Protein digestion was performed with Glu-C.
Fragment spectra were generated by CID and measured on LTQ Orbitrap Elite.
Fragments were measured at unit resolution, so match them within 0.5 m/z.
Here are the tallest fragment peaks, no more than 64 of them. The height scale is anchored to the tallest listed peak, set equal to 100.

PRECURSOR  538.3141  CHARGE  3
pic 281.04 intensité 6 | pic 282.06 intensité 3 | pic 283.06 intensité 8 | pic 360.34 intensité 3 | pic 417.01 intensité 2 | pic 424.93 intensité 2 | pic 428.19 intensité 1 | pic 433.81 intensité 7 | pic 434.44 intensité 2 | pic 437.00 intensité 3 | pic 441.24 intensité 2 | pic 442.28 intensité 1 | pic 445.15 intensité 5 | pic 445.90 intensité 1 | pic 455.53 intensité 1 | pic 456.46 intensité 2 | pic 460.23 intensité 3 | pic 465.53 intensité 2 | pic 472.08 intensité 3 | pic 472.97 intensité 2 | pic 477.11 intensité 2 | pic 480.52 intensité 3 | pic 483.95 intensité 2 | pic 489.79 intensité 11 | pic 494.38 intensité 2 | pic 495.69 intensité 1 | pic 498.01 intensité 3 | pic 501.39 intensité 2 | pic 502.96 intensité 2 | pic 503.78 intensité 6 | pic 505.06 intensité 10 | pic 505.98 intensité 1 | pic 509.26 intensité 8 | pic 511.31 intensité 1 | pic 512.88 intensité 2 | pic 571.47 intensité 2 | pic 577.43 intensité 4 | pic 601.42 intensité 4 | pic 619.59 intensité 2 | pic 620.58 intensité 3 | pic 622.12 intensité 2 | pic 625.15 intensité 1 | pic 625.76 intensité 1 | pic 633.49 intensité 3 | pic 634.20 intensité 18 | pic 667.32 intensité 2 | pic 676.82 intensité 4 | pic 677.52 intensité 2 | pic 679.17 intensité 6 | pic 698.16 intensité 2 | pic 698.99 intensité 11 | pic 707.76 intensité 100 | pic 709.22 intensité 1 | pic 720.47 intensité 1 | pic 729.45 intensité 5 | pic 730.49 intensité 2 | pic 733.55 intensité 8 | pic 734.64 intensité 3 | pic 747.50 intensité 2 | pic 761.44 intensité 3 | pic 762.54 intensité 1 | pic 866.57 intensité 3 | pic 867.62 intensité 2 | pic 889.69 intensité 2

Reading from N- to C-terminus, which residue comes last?
Glutamate, E.

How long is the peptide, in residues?
A total of 14 residues.

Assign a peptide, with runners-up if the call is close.
AKGNTFKHKRALIE (high)

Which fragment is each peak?
y4 = 445.15; b13+++ or y8-NH3++ = 489.79; b11++ = 620.58; y12++ = 707.76; b13++ = 733.55; y7 = 866.57; y7 13C = 867.62